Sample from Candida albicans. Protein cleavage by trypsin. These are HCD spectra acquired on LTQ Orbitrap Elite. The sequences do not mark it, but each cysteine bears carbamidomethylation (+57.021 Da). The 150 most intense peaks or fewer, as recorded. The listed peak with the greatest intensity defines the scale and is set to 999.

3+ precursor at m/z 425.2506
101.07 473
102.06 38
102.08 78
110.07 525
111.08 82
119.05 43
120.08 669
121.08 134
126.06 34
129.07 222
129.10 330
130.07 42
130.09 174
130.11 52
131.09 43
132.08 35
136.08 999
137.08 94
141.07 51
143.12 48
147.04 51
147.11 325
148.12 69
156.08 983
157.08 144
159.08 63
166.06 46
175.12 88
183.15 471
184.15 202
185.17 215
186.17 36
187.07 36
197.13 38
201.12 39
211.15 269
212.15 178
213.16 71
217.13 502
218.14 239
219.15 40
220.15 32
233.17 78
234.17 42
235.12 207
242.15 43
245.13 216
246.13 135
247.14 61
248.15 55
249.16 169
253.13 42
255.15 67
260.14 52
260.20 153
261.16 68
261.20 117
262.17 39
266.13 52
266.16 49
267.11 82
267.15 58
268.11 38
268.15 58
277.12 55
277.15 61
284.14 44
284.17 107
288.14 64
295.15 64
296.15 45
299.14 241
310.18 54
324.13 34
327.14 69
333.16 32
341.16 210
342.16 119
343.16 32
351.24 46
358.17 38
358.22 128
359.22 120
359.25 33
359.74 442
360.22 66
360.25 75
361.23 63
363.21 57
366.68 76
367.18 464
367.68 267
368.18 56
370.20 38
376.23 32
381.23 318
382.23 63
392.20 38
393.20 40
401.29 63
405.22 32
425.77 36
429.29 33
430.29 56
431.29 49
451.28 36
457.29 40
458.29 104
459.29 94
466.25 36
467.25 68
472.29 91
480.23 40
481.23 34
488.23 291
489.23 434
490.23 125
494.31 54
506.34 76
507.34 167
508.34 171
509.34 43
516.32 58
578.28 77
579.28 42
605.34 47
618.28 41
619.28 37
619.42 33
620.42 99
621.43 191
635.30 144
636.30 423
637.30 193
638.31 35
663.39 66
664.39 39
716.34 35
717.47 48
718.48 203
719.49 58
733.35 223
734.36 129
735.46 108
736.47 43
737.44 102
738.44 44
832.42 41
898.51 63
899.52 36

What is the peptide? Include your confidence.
{"VLYYLQLPHK": 0.99}

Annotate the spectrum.
y1 (147.11), y2 (284.17), y3 (381.23), y4 (494.31), y6 (735.46), y7 (898.51), b2 (213.16), b3 (376.23), y1-H2O (129.10), y1-NH3 (130.09), y2-H2O (266.16), y2-NH3 (267.15), y3-H2O (363.21), y5-NH3 (605.34), b3-H2O (358.22), a2 (185.17), internal YLQ (405.22), immonium Q (101.07), immonium H (110.07), immonium Y (136.08), immonium Q M+1 (102.08), immonium H M+1 (111.08), y1-H2O M+1 (130.11), y1-NH3 M+1 (131.09), immonium Y M+1 (137.08), y1 M+1 (148.12), a2 M+1 (186.17), y3 M+1 (382.23), y6 M+1 (736.47), y7 M+1 (899.52)

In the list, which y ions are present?
y1, y2, y3, y4, y6 and y7.

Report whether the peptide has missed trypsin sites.
None were missed.

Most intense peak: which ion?
What appears at m/z 136.08 is immonium Y, namely the immonium ion of tyrosine.

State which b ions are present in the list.
b2 and b3.